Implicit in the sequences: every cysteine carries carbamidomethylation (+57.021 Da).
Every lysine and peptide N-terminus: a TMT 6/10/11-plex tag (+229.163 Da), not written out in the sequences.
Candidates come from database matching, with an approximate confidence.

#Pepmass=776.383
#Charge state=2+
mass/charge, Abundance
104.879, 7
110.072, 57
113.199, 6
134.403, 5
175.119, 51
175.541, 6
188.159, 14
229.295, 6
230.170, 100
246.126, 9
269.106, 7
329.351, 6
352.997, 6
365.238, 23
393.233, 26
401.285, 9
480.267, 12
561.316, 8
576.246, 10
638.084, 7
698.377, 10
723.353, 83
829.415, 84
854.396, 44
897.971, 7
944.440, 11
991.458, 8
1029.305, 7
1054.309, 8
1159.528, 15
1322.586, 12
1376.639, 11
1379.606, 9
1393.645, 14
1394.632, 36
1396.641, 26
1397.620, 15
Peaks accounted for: {"y1": 175.119, "y3": 401.285, "y4": 561.316, "y5": 698.377, "y6": 829.415, "y7": 944.440, "y9": 1159.528, "b1": 393.233, "b2": 480.267, "b4": 723.353, "b5": 854.396, "b6": 991.458, "b7^2": 576.246, "a1": 365.238, "internal MH": 269.106, "immonium H": 110.072, "cleaved tag": 230.170}
Peptide candidates:
  YSQDMHCLIR 99%
Molecular formula: C63[13C]4H107N18[15N]O19S2
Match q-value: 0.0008

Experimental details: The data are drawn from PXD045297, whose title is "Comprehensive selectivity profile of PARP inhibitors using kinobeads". In terms of species, the sample is from Homo sapiens. The digesting enzyme was trypsin.